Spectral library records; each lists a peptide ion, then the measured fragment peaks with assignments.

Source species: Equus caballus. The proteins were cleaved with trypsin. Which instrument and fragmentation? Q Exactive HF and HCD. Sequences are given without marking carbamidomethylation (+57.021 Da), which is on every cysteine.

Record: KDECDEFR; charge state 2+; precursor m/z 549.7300
129.102	52	?
136.076	30	?
147.112	12	?
173.128	19	?
175.119	20	y1
212.102	5	?
221.084	18	?
225.042	6	?
226.117	9	b2-18
227.103	8	b2-17
228.169	30	?
235.117	8	?
239.095	17	?
244.128	9	b2
252.144	10	?
276.100	10	?
295.101	11	?
299.060	6	?
299.137	12	?
307.142	6	?
322.188	30	y2
369.120	9	?
422.137	22	?
436.197	18	?
441.204	8	?
451.227	14	y3
457.267	9	?
486.196	12	?
532.221	10	?
541.213	38	parent-17^2+
566.250	9	y4
648.218	5	b5
714.281	13	?
726.288	24	y5
777.282	8	b6
837.315	6	y6-18
855.329	40	y6
898.430	8	?
970.358	100	y7
980.339	8	?
P(correct): 99%

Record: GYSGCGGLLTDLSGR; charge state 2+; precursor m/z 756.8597
159.092	18	?
162.087	9	?
170.060	7	?
175.119	6	y1
193.097	66	a2
218.059	7	internal-GC
221.092	31	b2
228.153	6	?
228.185	5	?
232.140	12	y2
271.104	6	?
275.081	8	internal-GCG
290.114	6	b3-18
305.091	9	internal-SGC
308.127	12	b3
319.173	24	y3
347.135	9	b4-18
364.163	6	?
382.173	6	?
388.164	5	internal-CGGL
401.125	6	?
432.257	36	y4
504.222	5	?
514.207	6	?
547.284	24	y5
564.280	6	?
584.786	9	?
648.331	68	y6
734.292	6	b8-18
761.416	79	y7
874.500	23	y8
885.413	11	?
931.522	38	y9
968.450	8	?
986.458	9	?
988.542	100	y10
1148.573	25	y11
1168.563	12	?
1205.595	35	y12
1292.626	29	y13
P(correct): 99%

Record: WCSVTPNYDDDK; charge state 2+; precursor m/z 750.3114
156.081	4	?
159.092	67	W immonium
170.060	16	?
187.087	5	?
204.113	15	?
212.104	5	internal-PN
228.113	6	?
239.081	4	?
247.090	11	?
262.140	8	y2
302.096	13	?
308.103	5	?
319.122	20	a2
326.113	7	?
329.128	4	?
330.090	9	?
343.141	12	?
347.117	27	b2
377.167	8	y3
400.097	4	?
416.139	9	b3-18
434.147	8	b3
490.193	8	internal-PNYD
492.194	10	y4
515.206	4	b4-18
605.221	10	internal-PNYDD
655.257	11	y5
720.247	10	internal-PNYDDD
769.299	8	y6
821.296	4	?
848.342	6	y7-18
849.330	7	y7-17
866.352	100	y7
923.372	4	?
949.388	5	y8-18
967.401	50	y8
1066.469	15	y9
1135.488	4	y10-18
1153.501	58	y10
1313.530	16	y11
P(correct): 99%

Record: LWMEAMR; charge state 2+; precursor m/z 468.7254
104.053	15	M immonium
110.071	4	?
120.081	17	?
127.087	39	?
130.066	6	?
132.081	6	?
136.076	11	?
141.102	39	?
159.091	11	W immonium
170.061	5	?
173.129	8	?
175.090	35	?
175.119	16	y1
187.087	12	?
201.124	6	?
203.085	20	?
207.114	7	?
217.137	7	?
228.169	29	?
272.176	24	a2
300.170	17	b2
332.128	5	internal-MEA
341.219	5	?
342.217	5	?
359.241	8	?
361.197	4	?
364.234	4	?
377.197	12	y3
403.670	5	y6-17^2+
488.285	19	?
506.240	21	y4
589.309	5	?
601.367	18	?
602.368	27	?
637.280	100	y5
702.396	8	?
732.406	19	?
733.410	55	?
736.509	4	?
823.360	28	y6
P(correct): 99%